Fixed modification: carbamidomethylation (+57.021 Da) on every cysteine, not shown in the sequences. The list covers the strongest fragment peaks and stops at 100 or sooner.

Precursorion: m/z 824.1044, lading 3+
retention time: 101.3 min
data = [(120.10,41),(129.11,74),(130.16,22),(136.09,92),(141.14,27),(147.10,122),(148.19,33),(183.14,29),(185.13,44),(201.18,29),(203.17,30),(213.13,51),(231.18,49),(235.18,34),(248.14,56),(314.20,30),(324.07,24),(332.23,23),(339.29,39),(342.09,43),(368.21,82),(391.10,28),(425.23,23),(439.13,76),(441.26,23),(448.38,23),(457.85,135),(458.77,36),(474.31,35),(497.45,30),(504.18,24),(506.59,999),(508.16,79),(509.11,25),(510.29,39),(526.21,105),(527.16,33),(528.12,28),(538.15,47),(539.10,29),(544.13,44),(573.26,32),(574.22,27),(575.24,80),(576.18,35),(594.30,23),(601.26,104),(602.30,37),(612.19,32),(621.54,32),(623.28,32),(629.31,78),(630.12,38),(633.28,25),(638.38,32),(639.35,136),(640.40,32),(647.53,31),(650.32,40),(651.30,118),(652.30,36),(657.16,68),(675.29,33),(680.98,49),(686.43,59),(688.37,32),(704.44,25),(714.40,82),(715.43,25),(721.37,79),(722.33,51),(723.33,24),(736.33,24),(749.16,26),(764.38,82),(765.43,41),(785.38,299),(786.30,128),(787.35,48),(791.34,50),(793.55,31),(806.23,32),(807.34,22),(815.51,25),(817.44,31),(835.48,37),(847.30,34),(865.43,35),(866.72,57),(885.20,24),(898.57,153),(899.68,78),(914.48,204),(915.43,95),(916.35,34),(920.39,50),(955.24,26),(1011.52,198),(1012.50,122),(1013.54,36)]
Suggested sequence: ETETTLPIKM(ox)DLAPPEDVLLTK
Reliability: firm, 99%
Modifications: oxidation on M10; Chemical formula: C109H184N24O38S; Theoretical neutral mass: 2469.2924 Da; Explained intensity: 35%; Cleavages seen: 8 of 21; From protein: Microtubule-associated protein 4 (Map4, P27546); Protein positions: 348-369; Stretches of unproven order: E1-L6, P7-A13, D17-V18
Matched peaks: y9^2 = 506.59, y8 = 914.48, y9 = 1011.52, y16^2 = 898.57, y8^2 = 457.85, y1 = 147.10, y9+i = 1012.50, y8+i = 915.43, y2 = 248.14, y4 = 474.31, b6 = 675.29, y6 = 688.37, y7 = 817.44

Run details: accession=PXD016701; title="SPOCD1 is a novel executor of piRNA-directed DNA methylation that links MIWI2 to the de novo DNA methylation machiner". The sample material stems from Mus musculus. Experimental condition: material: foetal testis; time: embryonic day 16.5; genotype: wild type; treatment: benzonase; extract: anti-HA immunoprecipitation. Enzyme used for proteolysis: trypsin. Instrument and fragmentation method: Orbitrap Fusion Lumos, HCD. MS2 resolution: low (0.5 m/z tolerance).